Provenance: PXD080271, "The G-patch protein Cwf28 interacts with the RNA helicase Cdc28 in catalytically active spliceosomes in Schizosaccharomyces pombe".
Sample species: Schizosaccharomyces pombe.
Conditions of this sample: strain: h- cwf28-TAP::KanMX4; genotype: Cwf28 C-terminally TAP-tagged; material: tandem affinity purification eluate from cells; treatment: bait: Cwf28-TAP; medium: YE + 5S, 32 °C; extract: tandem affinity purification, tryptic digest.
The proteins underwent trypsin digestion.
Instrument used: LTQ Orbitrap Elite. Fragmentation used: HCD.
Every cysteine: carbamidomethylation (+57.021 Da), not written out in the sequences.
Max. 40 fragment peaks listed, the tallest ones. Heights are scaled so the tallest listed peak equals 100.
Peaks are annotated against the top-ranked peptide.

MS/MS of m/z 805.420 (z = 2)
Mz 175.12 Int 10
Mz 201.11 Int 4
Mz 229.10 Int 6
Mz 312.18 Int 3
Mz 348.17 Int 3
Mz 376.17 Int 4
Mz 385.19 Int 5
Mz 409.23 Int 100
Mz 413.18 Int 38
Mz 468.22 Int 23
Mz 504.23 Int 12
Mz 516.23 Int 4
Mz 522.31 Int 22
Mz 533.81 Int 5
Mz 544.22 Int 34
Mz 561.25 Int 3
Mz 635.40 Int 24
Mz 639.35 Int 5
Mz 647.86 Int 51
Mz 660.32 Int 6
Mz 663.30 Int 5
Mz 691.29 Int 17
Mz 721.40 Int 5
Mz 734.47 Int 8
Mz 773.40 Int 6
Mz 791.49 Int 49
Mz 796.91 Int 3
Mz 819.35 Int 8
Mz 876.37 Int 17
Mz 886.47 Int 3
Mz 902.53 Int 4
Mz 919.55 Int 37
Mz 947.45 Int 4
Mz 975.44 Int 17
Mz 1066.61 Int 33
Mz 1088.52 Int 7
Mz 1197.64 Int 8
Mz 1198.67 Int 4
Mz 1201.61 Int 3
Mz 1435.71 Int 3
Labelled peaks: {"175.12": "y1 +R", "312.18": "y2 +H", "409.23": "y3 +P", "522.31": "y4 +L", "635.40": "y5 +L", "734.47": "y6 +V", "791.49": "y7 +G", "919.55": "y8 +Q", "1066.61": "y9 +F", "533.81": "y9 2+", "1197.64": "y10 +M", "647.86": "y11 2+ +P", "721.40": "y12 2+ +F", "413.18": "b4", "544.22": "b5 +M", "691.29": "b6 +F", "819.35": "b7 +Q", "876.37": "b8 +G", "975.44": "b9 +V", "1088.52": "b10 +L", "1201.61": "b11 +L", "1435.71": "b13 +PH", "902.53": "y8-NH3", "639.35": "y11-NH3 2+", "385.19": "a4", "516.23": "a5", "663.30": "a6", "947.45": "a9", "796.91": "prec-NH3 2+", "201.11": "int. PM-CO", "229.10": "int. PM", "376.17": "int. FPM", "504.23": "int. PMFQ", "561.25": "int. PMFQG", "660.32": "int. PMFQGV"}
Top hit: (-17.03)-QGFPMFQGVLLPHR
Confidence in the match: 0.99
Stretches of unproven order: Q1-G2